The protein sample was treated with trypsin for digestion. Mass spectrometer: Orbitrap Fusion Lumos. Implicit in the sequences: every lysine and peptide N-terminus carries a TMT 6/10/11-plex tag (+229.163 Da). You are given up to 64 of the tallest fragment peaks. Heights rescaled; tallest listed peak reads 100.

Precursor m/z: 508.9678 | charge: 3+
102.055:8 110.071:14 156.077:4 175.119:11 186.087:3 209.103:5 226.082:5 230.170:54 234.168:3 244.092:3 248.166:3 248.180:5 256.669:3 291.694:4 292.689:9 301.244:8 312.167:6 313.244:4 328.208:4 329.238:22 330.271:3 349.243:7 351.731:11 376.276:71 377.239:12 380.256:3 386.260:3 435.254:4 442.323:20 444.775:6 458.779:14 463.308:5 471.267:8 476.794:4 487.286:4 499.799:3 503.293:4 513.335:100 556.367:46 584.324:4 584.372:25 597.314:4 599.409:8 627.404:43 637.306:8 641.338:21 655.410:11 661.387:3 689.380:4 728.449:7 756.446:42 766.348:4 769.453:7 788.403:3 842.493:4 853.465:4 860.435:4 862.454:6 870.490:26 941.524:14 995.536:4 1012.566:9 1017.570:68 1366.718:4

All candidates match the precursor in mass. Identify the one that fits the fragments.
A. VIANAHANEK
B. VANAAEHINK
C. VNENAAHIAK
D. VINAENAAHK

Option: D; peptide: VINAENAAHK.

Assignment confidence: secure, 99%
Marked peaks: 102.06 is imm(E), 110.07 is imm(H), 186.09 is int NA, 209.10 is int AH, 226.08 is int EN-H2O, 230.17 is intact tag, 244.09 is int EN, 292.69 is y3^2, 301.24 is a1, 328.21 is y4^2, 329.24 is b1, 376.28 is y1, 442.32 is b2, 503.29 is parent-NH3^3, 513.34 is y2, 556.37 is b3, 584.37 is y3, 599.41 is a4, 627.40 is b4, 655.41 is y4, 728.45 is a5, 756.45 is b5, 769.45 is y5, 842.49 is a6, 853.47 is b6-NH3, 870.49 is b6, 941.52 is b7, 995.54 is b8-NH3, 1012.57 is b8